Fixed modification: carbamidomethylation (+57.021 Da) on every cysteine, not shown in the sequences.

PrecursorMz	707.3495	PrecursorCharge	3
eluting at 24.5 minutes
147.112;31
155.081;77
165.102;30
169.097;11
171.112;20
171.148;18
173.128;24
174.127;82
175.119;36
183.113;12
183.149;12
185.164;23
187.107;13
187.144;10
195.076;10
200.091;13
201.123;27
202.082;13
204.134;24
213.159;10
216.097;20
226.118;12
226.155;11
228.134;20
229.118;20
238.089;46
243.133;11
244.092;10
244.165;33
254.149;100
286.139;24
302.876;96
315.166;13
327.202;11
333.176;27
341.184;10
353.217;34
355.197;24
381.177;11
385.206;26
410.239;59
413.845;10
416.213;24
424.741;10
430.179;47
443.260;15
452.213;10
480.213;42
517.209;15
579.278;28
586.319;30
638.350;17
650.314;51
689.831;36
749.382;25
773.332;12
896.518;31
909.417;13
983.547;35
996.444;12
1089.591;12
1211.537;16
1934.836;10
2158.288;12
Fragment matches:
* 147.112 = y1
* 155.081 = b2
* 187.107 = y2-NH3
* 204.134 = y2
* 226.155 = a3
* 254.149 = b3
* 286.139 = GID internal
* 315.166 = y3-H2O
* 327.202 = AVVG internal
* 333.176 = y3
* 353.217 = b4
* 385.206 = VGID internal
* 410.239 = b5
* 416.213 = y4-CH4SO
* 480.213 = y4
* 579.278 = y5
* 586.319 = y6-CH4SO
* 638.350 = b7
* 650.314 = y6
* 749.382 = y7
* 909.417 = y8
* 996.444 = y9
* 1211.537 = y11
Assignment: (+26.02)-GAVVGIDLGTTNSCVAVM(+15.99)EGK
Confidence in the match: 90%
PTMs: an acetaldehyde adduct on the N-terminus and oxidation on M18; Explained intensity: 44%; Cleavages seen: 15 of 20; Protein's organism: Mus musculus; Neutral mass: 2119.027 Da; Residues the ladder does not order: G1-A2, I6-D7, L8-T10, T11-N12

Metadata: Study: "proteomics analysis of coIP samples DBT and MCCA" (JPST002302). The sample comes from Mus musculus. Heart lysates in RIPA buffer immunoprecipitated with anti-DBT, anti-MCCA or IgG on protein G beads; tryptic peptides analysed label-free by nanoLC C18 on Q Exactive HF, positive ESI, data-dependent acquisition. Sample details: genotype: wild type; treatment: IgG control pull-down. Protease: trypsin. How were the ions fragmented? By HCD.